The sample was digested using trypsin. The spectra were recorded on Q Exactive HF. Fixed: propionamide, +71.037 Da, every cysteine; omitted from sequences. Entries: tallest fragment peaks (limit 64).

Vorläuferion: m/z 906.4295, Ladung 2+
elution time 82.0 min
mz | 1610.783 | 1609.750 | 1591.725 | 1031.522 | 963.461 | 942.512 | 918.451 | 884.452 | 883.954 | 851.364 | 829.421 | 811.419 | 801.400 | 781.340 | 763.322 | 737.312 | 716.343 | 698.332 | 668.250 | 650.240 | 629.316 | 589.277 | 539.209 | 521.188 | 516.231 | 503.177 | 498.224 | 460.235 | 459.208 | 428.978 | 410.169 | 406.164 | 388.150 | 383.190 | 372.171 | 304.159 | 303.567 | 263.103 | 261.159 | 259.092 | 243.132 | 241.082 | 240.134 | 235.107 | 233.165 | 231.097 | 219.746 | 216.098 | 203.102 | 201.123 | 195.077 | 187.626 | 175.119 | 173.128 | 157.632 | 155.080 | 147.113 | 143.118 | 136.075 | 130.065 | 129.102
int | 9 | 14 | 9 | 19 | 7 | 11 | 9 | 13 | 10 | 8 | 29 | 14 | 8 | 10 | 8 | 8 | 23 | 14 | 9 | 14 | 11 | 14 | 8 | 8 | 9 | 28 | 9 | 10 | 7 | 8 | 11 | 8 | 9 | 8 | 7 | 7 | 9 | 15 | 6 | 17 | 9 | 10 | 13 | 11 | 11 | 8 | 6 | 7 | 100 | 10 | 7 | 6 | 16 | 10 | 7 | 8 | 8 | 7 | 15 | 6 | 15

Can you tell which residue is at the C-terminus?
Serine, S.

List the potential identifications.
EEFDFILSLEEKEPS
How sure: 99%

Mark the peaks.
y2: 203.10
y4: 460.24
y5: 589.28
y8: 918.45
y9: 1031.52
b2: 259.09
b3: 406.16
b4: 521.19
b5: 668.25
b6: 781.34
b13: 1609.75
b2-H2O: 241.08
b3-H2O: 388.15
b4-H2O: 503.18
b5-H2O: 650.24
b6-H2O: 763.32
b8-H2O: 963.46
b13-H2O: 1591.73
a2: 231.10
internal-LS-CO: 173.13
internal-LS: 201.12
internal-FI-CO: 233.17
internal-FD-CO: 235.11
internal-LE: 243.13
internal-FI: 261.16
internal-FD: 263.10
internal-FDF: 410.17
internal-SLEE: 459.21
internal-EEKE: 516.23
internal-EFDF: 539.21